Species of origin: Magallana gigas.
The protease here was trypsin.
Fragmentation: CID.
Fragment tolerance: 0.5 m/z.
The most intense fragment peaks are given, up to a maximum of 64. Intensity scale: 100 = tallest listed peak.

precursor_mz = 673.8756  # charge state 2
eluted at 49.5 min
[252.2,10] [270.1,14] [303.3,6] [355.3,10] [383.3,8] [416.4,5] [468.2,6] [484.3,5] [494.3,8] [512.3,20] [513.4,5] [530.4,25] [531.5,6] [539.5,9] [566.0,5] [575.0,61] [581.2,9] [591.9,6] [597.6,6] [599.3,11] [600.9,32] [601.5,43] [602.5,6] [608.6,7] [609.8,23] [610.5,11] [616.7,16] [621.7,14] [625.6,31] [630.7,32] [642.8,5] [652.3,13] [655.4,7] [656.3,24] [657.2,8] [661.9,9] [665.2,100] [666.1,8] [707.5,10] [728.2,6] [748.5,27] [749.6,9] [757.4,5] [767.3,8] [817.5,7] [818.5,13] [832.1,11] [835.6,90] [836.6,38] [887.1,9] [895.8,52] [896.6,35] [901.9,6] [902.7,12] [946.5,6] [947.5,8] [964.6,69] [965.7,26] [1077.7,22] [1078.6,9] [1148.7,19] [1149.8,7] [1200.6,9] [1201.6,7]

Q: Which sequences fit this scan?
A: PTALESFANLRK
Certainty: 0.99

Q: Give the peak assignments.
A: y2+ at 303.3; y3+ at 416.4; y4+ at 530.4; y5+ at 601.5; y6+ at 748.5; y7+ at 835.6; y8+ at 964.6; y9+ at 1077.7; y9++ at 539.5; y10+ at 1148.7; y10++ at 575.0; y11++ at 625.6; b3+ at 270.1; b4+ at 383.3; b5+ at 512.3; b6+ at 599.3; b8+ at 817.5; b11+ at 1200.6; b11++ at 600.9; y7-NH3+ at 818.5; y8-H2O+ at 946.5; y8-NH3+ at 947.5; y10-H2O++ at 566.0; b3-H2O+ at 252.2; b5-H2O+ at 494.3; a4+ at 355.3; a5+ at 484.3; precursor-H2O++ at 665.2; y4+ iso1 at 531.5; y5+ iso1 at 602.5; y6+ iso1 at 749.6; y7+ iso1 at 836.6; y8+ iso1 at 965.7; y9+ iso1 at 1078.6; y10+ iso1 at 1149.8; b11+ iso1 at 1201.6

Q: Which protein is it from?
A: NADH dehydrogenase [ubiquinone] 1 alpha subcomplex subunit 12 (CGI_10012715, K1QUC2), residues 23 to 34 (shared; other genes: 2).

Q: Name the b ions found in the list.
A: b3, b4, b5, b6, b8 and b11.

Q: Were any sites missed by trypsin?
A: The sequence shows 1: after R11.